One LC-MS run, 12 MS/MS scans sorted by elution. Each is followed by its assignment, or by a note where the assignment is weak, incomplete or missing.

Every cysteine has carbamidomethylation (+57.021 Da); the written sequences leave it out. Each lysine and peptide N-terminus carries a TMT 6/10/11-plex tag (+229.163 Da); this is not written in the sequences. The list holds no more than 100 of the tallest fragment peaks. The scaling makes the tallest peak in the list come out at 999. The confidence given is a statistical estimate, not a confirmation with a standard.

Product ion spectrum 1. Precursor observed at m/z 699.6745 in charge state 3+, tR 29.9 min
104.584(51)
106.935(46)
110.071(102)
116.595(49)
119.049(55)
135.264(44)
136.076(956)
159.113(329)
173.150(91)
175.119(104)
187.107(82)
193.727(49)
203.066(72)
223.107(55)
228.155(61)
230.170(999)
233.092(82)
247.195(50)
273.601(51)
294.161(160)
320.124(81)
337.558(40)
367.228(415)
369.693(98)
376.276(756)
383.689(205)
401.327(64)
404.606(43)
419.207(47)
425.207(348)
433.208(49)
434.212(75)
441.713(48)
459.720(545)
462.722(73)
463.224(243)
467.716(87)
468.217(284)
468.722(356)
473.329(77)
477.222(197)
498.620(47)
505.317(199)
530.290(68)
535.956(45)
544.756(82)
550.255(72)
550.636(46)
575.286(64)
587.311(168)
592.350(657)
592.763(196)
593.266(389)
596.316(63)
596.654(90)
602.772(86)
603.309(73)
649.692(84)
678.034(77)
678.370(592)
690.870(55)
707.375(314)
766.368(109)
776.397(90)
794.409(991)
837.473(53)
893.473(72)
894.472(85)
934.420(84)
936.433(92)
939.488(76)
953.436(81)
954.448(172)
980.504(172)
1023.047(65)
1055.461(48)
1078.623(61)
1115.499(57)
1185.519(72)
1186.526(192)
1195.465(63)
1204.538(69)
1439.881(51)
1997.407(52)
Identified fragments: nothing assigned
Ranking: unidentified
Neutral mass: 2096.002 Da

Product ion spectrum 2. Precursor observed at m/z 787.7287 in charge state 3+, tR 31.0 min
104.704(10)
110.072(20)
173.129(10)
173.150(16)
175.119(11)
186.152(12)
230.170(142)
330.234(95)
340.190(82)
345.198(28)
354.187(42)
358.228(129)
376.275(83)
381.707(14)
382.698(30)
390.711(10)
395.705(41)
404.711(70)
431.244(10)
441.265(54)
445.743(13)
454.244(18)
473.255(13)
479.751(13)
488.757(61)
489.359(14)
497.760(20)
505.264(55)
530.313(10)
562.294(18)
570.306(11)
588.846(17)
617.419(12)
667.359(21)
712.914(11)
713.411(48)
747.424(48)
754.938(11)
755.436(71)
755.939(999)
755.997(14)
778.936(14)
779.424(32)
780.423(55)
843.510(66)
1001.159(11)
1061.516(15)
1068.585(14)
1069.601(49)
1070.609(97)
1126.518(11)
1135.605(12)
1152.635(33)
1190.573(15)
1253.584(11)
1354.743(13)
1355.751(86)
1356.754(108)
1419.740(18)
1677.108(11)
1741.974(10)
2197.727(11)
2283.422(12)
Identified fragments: y1 175.119 | y5 562.294 | y11 1253.584 | b1 345.198 | b2 473.255 | b3 570.306 | b4^2 354.187 | b5^2 404.711 | b6^2 454.244 | b7^2 497.760 | y10-CH4SO 1061.516 | b5-H2O^2 395.705 | b7-H2O^2 488.757 | imm H 110.072 | tag ion 230.170
Ranking: {"DQPHTVSIQSSEM[+15.9949]IATNTR at M+1": "90%"}
Neutral mass: 2360.164 Da (M+1 peak)

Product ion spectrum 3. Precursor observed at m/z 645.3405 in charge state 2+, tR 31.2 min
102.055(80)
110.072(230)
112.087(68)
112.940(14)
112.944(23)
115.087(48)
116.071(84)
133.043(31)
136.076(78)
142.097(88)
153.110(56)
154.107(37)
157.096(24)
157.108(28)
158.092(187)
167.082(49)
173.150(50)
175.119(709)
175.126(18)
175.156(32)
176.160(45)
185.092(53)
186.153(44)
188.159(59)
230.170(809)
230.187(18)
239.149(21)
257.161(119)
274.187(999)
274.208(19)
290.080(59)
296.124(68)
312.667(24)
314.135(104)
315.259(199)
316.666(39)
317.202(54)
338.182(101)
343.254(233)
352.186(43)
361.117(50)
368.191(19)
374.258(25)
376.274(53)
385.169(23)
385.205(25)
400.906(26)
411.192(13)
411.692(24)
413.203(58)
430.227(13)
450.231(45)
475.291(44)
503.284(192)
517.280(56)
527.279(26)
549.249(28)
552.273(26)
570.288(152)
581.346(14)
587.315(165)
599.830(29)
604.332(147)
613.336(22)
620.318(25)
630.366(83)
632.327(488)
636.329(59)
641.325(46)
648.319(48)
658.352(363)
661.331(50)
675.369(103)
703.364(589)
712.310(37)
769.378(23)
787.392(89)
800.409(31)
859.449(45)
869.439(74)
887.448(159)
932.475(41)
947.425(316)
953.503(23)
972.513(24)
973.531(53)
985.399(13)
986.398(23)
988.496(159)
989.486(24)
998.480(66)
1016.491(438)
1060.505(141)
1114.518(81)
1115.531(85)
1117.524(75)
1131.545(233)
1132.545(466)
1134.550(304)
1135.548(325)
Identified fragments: y1 175.119 | y2 274.187 | y5 587.315 | y6 658.352 | y7 787.392 | y8 947.425 | b1 343.254 | b2 503.284 | b3 632.327 | b4 703.364 | b7 1016.491 | y1-H2O 157.108 | y1-NH3 158.092 | y2-NH3 257.161 | y5-NH3 570.288 | y6-NH3 641.325 | y7-H2O 769.378 | b7-H2O 998.480 | a1 315.259 | a2 475.291 | a3 604.332 | a4 675.369 | a7 988.496 | precursor-H2O^2 636.329 | int AP[+15.9949]-CO 157.096 | int AP[+15.9949] 185.092 | int CE 290.080 | int EAP[+15.9949]-H2O 296.124 | int EAP[+15.9949] 314.135 | int CEA 361.117 | int AEAP[+15.9949] 385.169 | int EAP[+15.9949]V 413.203 | imm E 102.055 | imm R-NH3 112.087 | imm C(cam) 133.043 | tag ion 230.170
Ranking: {"LCEAEAP[+15.9949]VR": "65%", "none of these": "35%"}
Neutral mass: 1288.666 Da

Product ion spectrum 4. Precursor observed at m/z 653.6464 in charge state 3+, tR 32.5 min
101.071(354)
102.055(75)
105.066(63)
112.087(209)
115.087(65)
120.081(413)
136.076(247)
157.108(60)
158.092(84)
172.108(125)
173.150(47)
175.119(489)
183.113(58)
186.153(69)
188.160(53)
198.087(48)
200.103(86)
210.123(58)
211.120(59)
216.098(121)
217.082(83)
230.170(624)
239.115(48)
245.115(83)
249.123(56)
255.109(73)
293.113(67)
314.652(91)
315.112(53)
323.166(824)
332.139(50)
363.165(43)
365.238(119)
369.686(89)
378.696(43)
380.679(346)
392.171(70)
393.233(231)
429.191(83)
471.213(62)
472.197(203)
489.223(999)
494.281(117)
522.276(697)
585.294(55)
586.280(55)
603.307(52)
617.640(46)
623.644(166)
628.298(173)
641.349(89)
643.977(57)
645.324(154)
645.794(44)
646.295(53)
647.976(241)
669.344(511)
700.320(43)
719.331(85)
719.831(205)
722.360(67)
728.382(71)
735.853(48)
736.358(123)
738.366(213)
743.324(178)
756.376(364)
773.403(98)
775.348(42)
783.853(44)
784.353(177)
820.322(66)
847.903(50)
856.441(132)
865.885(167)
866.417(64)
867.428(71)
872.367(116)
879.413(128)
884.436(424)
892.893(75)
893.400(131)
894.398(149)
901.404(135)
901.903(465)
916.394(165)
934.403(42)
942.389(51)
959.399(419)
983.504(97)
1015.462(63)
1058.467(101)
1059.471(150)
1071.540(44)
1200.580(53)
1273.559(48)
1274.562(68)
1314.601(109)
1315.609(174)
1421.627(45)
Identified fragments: y1 175.119 | y3 392.171 | y4 489.223 | y4^2 245.115 | y5 645.324 | y5^2 323.166 | y6^2 380.679 | y11^2 645.794 | y12^2 719.331 | y13^2 783.853 | b1 393.233 | b2 522.276 | b3 669.344 | b4 756.376 | b5 884.436 | b6 983.504 | b9 1314.601 | b10^2 735.853 | y1-H2O 157.108 | y1-NH3 158.092 | y4-H2O 471.213 | y4-NH3 472.197 | y5-NH3 628.298 | y5-NH3^2 314.652 | y6-NH3 743.324 | y7-NH3 872.367 | y8-NH3 959.399 | y9-NH3 1058.467 | y11-NH3 1273.559 | b4-H2O 738.366 | b5-H2O 866.417 | a1 365.238 | a2 494.281 | a3 641.349 | a4 728.382 | a5 856.441 | precursor-NH3^3 647.976 | int SQ-H2O 198.087 | int SQ 216.098 | int SE 217.082 | int PGC 315.112 | int FSQ 363.165 | imm Q 101.071 | imm E 102.055 | imm R-NH3 112.087 | imm F 120.081 | imm Y 136.076 | tag ion 230.170 | y11^2 13C 646.295 | b5-H2O 13C 867.428 | y11-NH3 13C 1274.562 | b9 13C 1315.609
Ranking: {"YEFSQVSEDRPGCR": "99%"}
Neutral mass: 1957.917 Da

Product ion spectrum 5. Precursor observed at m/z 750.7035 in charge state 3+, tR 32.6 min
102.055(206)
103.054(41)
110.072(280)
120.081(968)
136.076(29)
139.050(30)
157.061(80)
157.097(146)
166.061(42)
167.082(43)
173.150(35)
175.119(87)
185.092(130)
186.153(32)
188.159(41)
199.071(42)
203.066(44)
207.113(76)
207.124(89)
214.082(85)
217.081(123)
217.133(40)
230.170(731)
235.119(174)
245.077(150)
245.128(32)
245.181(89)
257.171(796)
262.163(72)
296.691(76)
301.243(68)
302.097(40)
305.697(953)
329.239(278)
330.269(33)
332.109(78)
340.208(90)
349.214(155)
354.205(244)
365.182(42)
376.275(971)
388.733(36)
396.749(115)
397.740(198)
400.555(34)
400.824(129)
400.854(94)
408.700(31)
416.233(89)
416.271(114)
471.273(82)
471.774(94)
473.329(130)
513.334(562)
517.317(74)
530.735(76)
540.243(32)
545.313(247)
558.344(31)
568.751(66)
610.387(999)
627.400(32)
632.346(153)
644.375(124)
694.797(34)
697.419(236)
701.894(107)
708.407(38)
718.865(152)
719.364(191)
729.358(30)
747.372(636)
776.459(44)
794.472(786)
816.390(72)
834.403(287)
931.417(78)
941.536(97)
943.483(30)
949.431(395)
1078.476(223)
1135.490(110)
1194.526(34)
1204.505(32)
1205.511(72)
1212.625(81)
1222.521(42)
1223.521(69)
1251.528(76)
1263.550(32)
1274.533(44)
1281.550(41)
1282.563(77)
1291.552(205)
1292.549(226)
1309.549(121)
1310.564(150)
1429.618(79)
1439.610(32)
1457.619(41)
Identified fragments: y1 376.275 | y2 513.334 | y2^2 257.171 | y3 610.387 | y3^2 305.697 | y4 697.419 | y4^2 349.214 | y5 794.472 | y5^2 397.740 | y6 941.536 | y6^2 471.273 | b1 329.239 | b2 416.271 | b3 545.313 | b4 632.346 | b5 747.372 | b6 834.403 | b7 949.431 | b8 1078.476 | b9 1135.490 | b10 1222.521 | b11 1309.549 | y4-H2O^2 340.208 | y5-H2O 776.459 | y5-H2O^2 388.733 | b5-H2O 729.358 | b6-H2O 816.390 | b7-H2O 931.417 | b10-H2O 1204.505 | b11-H2O 1291.552 | b12-NH3 1439.610 | a1 301.243 | a3 517.317 | a10 1194.526 | int PS-CO 157.097 | int PS-H2O 167.082 | int PS 185.092 | int SE-H2O 199.071 | int SD 203.066 | int PH-CO 207.124 | int SE 217.081 | int FP-CO 217.133 | int PH 235.119 | int N[+0.9840]E 245.077 | int FP 245.128 | int N[+0.9840]EG 302.097 | int ESD 332.109 | imm E 102.055 | imm H 110.072 | imm F 120.081 | tag ion 230.170 | y6^2 13C 471.774 | b11-H2O 13C 1292.549
Ranking: {"VSESDSN[+0.9840]EGSSFPSPHK": "99%"}
Neutral mass: 2249.089 Da

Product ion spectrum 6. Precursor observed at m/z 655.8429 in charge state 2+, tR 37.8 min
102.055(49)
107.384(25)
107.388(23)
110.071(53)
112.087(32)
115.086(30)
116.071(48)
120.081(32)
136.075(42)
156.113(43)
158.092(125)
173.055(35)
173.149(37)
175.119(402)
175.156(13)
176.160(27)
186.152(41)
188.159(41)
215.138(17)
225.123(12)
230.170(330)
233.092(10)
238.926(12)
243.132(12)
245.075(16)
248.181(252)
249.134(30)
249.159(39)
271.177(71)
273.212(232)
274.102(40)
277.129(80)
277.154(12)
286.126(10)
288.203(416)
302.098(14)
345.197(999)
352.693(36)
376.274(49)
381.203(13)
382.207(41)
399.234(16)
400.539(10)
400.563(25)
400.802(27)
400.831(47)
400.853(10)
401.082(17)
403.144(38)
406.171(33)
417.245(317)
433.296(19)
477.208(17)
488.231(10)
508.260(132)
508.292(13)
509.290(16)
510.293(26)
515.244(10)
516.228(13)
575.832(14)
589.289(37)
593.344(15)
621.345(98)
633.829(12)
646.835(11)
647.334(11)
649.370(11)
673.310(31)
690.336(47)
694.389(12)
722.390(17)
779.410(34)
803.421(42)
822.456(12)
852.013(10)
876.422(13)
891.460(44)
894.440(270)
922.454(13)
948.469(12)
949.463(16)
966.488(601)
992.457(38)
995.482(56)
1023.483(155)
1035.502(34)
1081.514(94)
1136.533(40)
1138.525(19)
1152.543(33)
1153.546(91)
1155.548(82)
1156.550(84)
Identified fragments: y1 175.119 | y2 288.203 | y3 417.245 | y5 589.289 | y6 690.336 | y7 803.421 | y8 966.488 | b1 345.197 | b2 508.260 | b3 621.345 | b4 722.390 | b5 779.410 | b6 894.440 | b7 1023.483 | y1-NH3 158.092 | y2-NH3 271.177 | y3-H2O 399.234 | y4-NH3 515.244 | y6-NH3 673.310 | y8-H2O 948.469 | y8-NH3 949.463 | b6-H2O 876.422 | a3 593.344 | a7 995.482 | precursor-H2O^2 646.835 | precursor-NH3^2 647.334 | int GD 173.055 | int IT 215.138 | int EL-H2O 225.123 | int EL 243.132 | int DE 245.075 | int YI-CO 249.159 | int TGD 274.102 | int YI 277.154 | int GDE 302.098 | int TGDE 403.144 | imm E 102.055 | imm R-NH3 112.087 | imm Y 136.075 | tag ion 230.170
Ranking: {"N[+0.9840]YITGDELR": "99%"}
Neutral mass: 1309.671 Da

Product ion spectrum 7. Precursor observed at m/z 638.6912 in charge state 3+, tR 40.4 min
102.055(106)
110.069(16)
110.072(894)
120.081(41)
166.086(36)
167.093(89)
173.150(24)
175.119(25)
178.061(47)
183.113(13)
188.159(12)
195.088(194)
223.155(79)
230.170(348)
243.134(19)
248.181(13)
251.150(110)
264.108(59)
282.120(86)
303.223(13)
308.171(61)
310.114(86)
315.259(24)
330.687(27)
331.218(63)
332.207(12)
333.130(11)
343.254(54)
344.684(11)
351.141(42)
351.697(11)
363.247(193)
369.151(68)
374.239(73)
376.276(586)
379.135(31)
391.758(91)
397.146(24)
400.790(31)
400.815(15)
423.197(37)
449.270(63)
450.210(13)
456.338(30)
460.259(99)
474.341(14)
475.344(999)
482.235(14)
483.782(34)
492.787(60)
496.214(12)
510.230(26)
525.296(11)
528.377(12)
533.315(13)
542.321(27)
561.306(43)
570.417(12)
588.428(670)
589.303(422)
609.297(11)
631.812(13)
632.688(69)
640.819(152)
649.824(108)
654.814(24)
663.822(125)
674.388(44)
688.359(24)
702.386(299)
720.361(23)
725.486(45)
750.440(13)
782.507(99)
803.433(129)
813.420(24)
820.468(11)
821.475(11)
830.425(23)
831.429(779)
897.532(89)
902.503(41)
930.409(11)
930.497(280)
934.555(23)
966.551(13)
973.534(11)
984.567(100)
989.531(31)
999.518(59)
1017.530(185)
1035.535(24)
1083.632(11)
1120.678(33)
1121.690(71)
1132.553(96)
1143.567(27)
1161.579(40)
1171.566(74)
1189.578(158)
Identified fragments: y1 376.276 | y2 475.344 | y3 588.428 | y4 725.486 | y4^2 363.247 | y5 782.507 | y5^2 391.758 | y6 897.532 | y6^2 449.270 | y7 984.567 | y7^2 492.787 | y8 1083.632 | y8^2 542.321 | b1 331.218 | b2 460.259 | b3 589.303 | b4 702.386 | b5 831.429 | b6 930.497 | b7 1017.530 | b8 1132.553 | b9 1189.578 | b10^2 663.822 | b11^2 720.361 | y3-H2O 570.417 | y7-H2O 966.551 | y7-H2O^2 483.782 | y8-H2O^2 533.315 | b5-H2O 813.420 | b7-H2O 999.518 | b9-H2O 1171.566 | b10-H2O^2 654.814 | a1 303.223 | a3 561.306 | a4 674.388 | a5 803.433 | a6 902.503 | a7 989.531 | a9 1161.579 | precursor-H2O^3 632.688 | int GH-CO 167.093 | int GH 195.088 | int HL-CO 223.155 | int EL 243.134 | int HL 251.150 | int GHL 308.171 | int N[+0.9840]GH 310.114 | int SN[+0.9840]GH 397.146 | int N[+0.9840]GHL 423.197 | imm E 102.055 | imm H 110.072 | tag ion 230.170
Ranking: {"TEELEVSN[+0.9840]GHLVK": "99%"}
Neutral mass: 1913.052 Da

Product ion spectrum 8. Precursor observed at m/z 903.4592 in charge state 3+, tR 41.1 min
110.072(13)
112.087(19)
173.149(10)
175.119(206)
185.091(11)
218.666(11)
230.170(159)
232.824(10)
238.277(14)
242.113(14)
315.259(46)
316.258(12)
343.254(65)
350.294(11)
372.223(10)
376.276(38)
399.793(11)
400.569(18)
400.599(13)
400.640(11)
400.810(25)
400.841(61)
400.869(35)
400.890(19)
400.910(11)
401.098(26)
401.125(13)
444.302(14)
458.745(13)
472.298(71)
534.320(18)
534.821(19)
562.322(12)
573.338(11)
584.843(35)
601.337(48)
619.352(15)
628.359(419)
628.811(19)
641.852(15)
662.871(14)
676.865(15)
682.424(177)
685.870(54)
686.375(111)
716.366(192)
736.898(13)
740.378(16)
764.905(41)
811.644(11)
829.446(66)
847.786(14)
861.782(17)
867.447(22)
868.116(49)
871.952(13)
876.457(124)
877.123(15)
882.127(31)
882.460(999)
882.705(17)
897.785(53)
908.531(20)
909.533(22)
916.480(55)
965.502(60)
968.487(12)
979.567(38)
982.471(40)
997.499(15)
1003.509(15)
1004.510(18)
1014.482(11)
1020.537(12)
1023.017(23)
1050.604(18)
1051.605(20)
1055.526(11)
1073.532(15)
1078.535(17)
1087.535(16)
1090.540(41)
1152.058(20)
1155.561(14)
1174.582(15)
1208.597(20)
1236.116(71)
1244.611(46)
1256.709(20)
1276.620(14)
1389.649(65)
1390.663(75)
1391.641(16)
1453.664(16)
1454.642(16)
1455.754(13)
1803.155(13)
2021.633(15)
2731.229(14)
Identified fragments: y1 175.119 | y6 682.424 | y10^2 534.320 | y11^2 584.843 | y12^2 628.359 | y13^2 685.870 | b1 343.254 | b2 472.298 | b3 601.337 | b4 716.366 | b5 829.446 | b6 916.480 | b7 1003.509 | b8 1090.540 | b11 1453.664 | y3-NH3 372.223 | y8-NH3 908.531 | y9-NH3 979.567 | y10-NH3 1050.604 | y12-H2O^2 619.352 | y13-H2O^2 676.865 | b11-CH4SO 1389.649 | b20-NH3^2 1152.058 | a1 315.259 | a2 444.302 | a3 573.338 | precursor-CH4SO^3 882.127 | precursor-NH3^3 897.785 | imm R-NH3 112.087 | tag ion 230.170 | y10^2 13C 534.821 | y8-NH3 13C 909.533 | b7 13C 1004.510 | y10-NH3 13C 1051.605 | b11-CH4SO 13C 1390.663
Ranking: {"LEEDISSSM[+15.9949]TN[+0.9840]STAASRPPVTLR": "90%"}
Neutral mass: 2707.356 Da

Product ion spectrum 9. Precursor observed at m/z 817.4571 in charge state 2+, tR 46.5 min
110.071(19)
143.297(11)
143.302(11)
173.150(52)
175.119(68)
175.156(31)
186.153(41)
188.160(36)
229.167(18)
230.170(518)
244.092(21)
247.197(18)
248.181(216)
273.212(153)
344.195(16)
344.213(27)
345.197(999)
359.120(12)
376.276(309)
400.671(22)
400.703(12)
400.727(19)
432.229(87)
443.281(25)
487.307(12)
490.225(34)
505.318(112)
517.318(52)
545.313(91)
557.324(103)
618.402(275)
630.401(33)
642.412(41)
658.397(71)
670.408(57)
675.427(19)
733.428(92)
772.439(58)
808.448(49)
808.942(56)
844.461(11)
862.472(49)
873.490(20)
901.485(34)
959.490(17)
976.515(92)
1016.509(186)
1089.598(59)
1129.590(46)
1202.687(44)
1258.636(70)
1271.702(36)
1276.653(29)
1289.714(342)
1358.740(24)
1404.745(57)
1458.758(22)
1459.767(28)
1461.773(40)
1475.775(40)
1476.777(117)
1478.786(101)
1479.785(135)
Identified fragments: y1 376.276 | y2 505.318 | y3 618.402 | y4 733.428 | y5 862.472 | y6 976.515 | y7 1089.598 | y8 1202.687 | y9 1289.714 | b1 345.197 | b2 432.229 | b3 545.313 | b4 658.397 | b5 772.439 | b6 901.485 | b7 1016.509 | b8 1129.590 | b9 1258.636 | y2-H2O 487.307 | y5-H2O 844.461 | y6-NH3 959.490 | y9-H2O 1271.702 | a3 517.318 | a4 630.401 | a6 873.490 | precursor-H2O^2 808.448 | precursor-NH3^2 808.942 | int NE 244.092 | int NED 359.120 | tag ion 230.170
Ranking: {"N[+0.9840]SLLNEDLEK": "99%"}
Neutral mass: 1632.900 Da

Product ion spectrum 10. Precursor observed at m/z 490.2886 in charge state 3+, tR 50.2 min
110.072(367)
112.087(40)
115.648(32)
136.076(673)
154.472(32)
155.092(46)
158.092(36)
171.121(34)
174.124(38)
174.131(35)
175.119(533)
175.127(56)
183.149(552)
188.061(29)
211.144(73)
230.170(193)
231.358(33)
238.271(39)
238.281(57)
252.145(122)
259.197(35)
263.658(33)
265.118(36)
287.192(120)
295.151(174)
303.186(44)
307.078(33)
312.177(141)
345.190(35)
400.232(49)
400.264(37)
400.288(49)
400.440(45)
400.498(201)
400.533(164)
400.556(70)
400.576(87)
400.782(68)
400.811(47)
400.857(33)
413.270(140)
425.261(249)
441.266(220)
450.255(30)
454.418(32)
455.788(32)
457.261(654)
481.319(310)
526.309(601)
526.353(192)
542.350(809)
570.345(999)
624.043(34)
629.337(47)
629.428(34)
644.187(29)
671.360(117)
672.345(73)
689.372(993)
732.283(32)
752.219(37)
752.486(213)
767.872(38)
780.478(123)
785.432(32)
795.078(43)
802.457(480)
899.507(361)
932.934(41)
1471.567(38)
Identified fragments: y1 175.119 | y2 312.177 | y3 425.261 | y4 526.309 | y4^2 263.658 | y5 689.372 | y5^2 345.190 | y6 802.457 | y7 899.507 | y7^2 450.255 | b1 287.192 | b3 457.261 | b4 570.345 | b6 780.478 | y1-NH3 158.092 | y2-NH3 295.151 | y5-H2O 671.360 | y5-NH3 672.345 | y6-NH3 785.432 | a1 259.197 | a4 542.350 | a6 752.486 | int LP-CO 183.149 | int LP 211.144 | int YT 265.118 | imm H 110.072 | imm R-NH3 112.087 | imm Y 136.076 | tag ion 230.170
Ranking: {"GP[+15.9949]GLPLYTLHR": "75%", "none of these": "25%"}
Neutral mass: 1467.844 Da

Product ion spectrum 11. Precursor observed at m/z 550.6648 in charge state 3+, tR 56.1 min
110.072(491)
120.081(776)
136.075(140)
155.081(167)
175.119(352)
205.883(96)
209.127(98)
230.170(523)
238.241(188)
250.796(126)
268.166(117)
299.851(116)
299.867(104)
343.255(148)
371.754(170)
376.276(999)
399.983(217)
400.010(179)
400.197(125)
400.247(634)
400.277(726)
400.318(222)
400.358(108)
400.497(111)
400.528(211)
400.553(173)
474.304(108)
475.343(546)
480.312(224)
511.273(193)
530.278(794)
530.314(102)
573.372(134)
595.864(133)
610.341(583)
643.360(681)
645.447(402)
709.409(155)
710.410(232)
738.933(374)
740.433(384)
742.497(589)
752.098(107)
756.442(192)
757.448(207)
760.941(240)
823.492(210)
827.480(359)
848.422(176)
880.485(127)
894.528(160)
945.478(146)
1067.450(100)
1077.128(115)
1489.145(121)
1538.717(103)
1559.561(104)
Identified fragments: y1 175.119 | y4 511.273 | y5 610.341 | y6 709.409 | b3 530.278 | b4 643.360 | b5 756.442 | b6 827.480 | imm H 110.072 | tag ion 230.170 | y6 13C 710.410 | b5 13C 757.448
Ranking: {"GQDLLALVVAQHR at M+1": "99%"}
Neutral mass: 1648.973 Da (M+1 peak)

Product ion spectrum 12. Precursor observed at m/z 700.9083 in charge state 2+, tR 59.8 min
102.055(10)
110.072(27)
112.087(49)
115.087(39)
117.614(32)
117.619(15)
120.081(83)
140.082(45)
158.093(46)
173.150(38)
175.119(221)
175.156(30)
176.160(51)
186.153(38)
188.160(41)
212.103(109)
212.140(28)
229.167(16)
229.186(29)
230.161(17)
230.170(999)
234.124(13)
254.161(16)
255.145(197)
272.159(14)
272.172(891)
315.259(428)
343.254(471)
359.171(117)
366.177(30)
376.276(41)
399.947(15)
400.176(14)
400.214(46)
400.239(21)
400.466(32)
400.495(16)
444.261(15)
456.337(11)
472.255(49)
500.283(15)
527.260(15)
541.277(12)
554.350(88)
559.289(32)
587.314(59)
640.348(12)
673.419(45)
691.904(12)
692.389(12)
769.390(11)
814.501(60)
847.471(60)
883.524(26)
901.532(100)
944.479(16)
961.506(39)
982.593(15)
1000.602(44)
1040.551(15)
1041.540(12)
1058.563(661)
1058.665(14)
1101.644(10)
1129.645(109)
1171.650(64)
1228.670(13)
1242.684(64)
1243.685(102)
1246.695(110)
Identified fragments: y1 175.119 | y2 272.172 | y4 500.283 | y5 587.314 | y7 847.471 | y8 961.506 | y9 1058.563 | b1 343.254 | b3 554.350 | b5 814.501 | b6 901.532 | b7 1000.602 | b8 1129.645 | y1-NH3 158.093 | y2-H2O 254.161 | y2-NH3 255.145 | y8-NH3 944.479 | y8-H2O^2 472.255 | y9-H2O 1040.551 | y9-NH3 1041.540 | b6-H2O 883.524 | b7-H2O 982.593 | a1 315.259 | a8 1101.644 | precursor-H2O^2 691.904 | precursor-NH3^2 692.389 | int PN 212.103 | int PNF 359.171 | int PNFLS 559.289 | imm E 102.055 | imm R-NH3 112.087 | imm F 120.081 | tag ion 230.170
Ranking: {"LPNFLSVEPR": "99%"}
Neutral mass: 1399.802 Da

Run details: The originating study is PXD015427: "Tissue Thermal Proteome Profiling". organism=Rattus norvegicus. The digestion used trypsin. Spectra were recorded on Q Exactive using HCD fragmentation.